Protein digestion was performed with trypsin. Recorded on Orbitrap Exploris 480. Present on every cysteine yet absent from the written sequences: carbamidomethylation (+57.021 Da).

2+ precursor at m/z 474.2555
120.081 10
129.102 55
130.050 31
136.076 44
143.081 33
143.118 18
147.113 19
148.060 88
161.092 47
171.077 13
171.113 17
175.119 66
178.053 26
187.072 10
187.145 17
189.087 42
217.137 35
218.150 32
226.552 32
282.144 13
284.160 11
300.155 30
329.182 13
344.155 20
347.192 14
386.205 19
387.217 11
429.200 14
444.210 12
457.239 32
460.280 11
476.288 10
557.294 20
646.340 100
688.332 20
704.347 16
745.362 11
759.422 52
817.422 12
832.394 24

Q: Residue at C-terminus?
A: Residue: lysine (K).

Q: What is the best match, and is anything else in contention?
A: {"STIGEIEAK": "almost certain, 99%"}

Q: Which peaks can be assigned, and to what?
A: {"y1-18": 129.102, "y1": 147.113, "a2": 161.092, "b2-18": 171.077, "b2": 189.087, "y2": 218.150, "internal IGE-18": 282.144, "b3-18": 284.160, "internal IGE": 300.155, "y3-18": 329.182, "y3": 347.192, "internal GEIE": 429.200, "y4": 460.280, "y6": 646.340, "y7": 759.422}

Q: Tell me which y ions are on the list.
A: y1, y2, y3, y4, y6 and y7.